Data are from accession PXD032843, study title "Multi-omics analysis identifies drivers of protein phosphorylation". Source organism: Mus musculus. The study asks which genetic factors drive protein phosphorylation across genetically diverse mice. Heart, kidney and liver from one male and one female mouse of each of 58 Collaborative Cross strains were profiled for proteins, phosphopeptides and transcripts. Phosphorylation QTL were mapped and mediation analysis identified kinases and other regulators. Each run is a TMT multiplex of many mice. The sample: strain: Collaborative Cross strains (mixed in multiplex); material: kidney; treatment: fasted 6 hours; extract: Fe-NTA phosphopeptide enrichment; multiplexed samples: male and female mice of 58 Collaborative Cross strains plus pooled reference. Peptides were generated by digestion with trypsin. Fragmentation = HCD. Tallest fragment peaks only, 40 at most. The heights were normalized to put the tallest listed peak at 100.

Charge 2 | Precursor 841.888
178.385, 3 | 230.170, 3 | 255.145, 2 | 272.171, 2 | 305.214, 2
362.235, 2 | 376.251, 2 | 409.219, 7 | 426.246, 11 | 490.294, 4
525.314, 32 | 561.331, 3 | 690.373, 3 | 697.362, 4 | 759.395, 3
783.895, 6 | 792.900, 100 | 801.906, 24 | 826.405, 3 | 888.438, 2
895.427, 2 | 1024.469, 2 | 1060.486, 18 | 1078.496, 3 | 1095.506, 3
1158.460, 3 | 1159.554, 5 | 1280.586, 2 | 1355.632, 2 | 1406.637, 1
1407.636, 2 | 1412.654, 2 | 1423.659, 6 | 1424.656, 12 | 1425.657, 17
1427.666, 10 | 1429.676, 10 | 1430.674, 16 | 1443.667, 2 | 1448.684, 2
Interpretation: (+304.21)-GQAES(+79.97)EGDVPGPR
How sure: very high, 99%
Share of listed intensity explained: 63% | Source protein: Cell growth regulator with EF hand domain protein 1 (Cgref1, Q8R1U2) | Position in protein: 224-236 | Observed mass: 1681.761 Da | Order not fixed by the main ion series: G7-D8, P10-G11, P12-R13
Assigned peaks:
y2-NH3: 255.145
y2: 272.171
tag ion: 305.214
b1: 362.235
y4-NH3: 409.219
y4: 426.246
b2: 490.294
y5: 525.314
b3: 561.331
b4: 690.373
y7: 697.362
b5-H3PO4: 759.395
prec-H3PO4^2: 792.900
y8: 826.405
b6-H3PO4: 888.438
y9-H3PO4: 895.427
y10-H3PO4: 1024.469
b8-H3PO4: 1060.486
y11-H3PO4: 1095.506
b8: 1158.460
b9-H3PO4: 1159.554